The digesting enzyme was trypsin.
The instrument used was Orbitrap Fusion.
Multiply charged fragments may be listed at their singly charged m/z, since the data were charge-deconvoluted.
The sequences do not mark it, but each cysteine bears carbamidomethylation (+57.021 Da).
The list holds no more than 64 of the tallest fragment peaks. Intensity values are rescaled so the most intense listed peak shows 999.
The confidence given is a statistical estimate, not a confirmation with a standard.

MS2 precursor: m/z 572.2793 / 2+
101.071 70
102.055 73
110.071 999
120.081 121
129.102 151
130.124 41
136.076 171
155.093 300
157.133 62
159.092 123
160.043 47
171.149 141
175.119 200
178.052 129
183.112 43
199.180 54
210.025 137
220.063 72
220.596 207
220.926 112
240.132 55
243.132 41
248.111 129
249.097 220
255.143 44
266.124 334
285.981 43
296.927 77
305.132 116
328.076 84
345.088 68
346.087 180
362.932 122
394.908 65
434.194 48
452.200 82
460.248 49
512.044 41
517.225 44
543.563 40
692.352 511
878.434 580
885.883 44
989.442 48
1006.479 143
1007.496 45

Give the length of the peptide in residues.
Length: 9 residues.

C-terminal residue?
That is arginine (R).

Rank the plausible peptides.
HQWPAFMAR [very high]

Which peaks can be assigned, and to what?
imm H at 110.071 | y_7 at 878.434 | y_6 at 692.352 | b_2 at 266.124 | b_2-NH3 at 249.097 | y_1 at 175.119 | y_8 at 1006.479 | b_2-H2O at 248.111 | imm W at 159.092 | imm F at 120.081 | b_3 at 452.200 | imm Q at 101.071 | b_3-H2O at 434.194

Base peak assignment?
The peak at m/z 110.071 is imm H: the immonium ion of histidine.

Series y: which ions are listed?
y1, y6, y7 and y8.